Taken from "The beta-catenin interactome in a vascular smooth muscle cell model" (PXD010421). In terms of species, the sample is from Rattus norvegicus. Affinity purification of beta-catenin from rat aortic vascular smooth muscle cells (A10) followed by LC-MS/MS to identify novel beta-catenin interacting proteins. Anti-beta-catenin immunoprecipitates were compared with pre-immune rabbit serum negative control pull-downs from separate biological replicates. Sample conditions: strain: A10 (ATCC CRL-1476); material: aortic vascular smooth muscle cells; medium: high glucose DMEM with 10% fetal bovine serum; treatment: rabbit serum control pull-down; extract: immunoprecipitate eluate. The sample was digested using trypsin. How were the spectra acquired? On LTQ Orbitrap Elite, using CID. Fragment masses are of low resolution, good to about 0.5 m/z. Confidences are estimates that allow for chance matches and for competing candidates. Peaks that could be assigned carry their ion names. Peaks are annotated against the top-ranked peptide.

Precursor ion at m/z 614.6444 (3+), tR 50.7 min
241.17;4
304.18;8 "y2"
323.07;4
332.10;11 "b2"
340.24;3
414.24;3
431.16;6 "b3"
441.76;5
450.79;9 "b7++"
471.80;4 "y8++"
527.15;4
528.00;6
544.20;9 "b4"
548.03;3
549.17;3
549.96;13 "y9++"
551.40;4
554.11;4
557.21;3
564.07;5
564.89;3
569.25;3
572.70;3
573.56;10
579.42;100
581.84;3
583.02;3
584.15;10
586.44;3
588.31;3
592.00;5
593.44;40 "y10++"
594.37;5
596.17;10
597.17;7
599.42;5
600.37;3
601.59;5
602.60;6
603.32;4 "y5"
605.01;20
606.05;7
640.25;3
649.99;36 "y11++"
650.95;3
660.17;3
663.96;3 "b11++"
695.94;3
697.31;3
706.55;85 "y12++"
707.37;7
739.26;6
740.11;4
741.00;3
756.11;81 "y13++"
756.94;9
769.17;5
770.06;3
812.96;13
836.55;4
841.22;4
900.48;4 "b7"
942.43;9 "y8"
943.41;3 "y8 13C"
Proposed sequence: (cam)-NC(cam)VLLSRPEISPDER
Confidence: moderate